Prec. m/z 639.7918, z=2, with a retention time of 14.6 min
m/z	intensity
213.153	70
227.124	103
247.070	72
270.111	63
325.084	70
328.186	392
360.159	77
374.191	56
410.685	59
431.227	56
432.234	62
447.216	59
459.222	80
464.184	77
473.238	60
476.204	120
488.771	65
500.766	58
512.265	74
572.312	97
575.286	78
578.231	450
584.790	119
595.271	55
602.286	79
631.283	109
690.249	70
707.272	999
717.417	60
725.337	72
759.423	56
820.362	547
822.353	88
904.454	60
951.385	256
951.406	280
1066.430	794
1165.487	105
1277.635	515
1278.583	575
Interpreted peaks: 464.18 y3 | 578.23 y4 | 707.27 y5 | 820.36 y6 | 410.69 y6++ | 951.41 y7 | 476.20 y7++ | 1066.43 y8 | 1165.49 y9 | 328.19 b3 | 459.22 b4 | 572.31 b5 | 690.25 y5-NH3 | 631.28 prec-NH3++ | 1278.58 prec | 360.16 int DML
Matches:
- IVDMLENC(+57.02)ER, almost certain, 99%
Elemental formula: C51H87N15O19S2
Monoisotopic mass: 1277.5744 Da
Mass error: -4.2 ppm
Intensity explained: 68%
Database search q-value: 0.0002
Protein: Uncharacterized protein (Amuc_1213, B2URF3)
Species: Akkermansia muciniphila
Precursor neutral mass: 1277.569 Da
Peptide ends: one end was not made by the enzyme
Residues the ladder does not order: C8-R10

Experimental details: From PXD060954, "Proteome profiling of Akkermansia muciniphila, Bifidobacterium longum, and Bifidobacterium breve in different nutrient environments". The analysed material came from Akkermansia muciniphila ATCC BAA-835. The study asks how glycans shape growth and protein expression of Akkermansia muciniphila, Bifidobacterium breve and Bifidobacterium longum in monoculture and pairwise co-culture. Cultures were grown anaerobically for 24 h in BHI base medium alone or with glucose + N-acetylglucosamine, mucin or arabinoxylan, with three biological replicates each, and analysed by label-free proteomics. Sample details: strain: ATCC BAA-835; treatment: monoculture; medium: BHI base medium; material: cell pellet; time: 24 h. The digestion used trypsin. Source instrument: timsTOF Pro.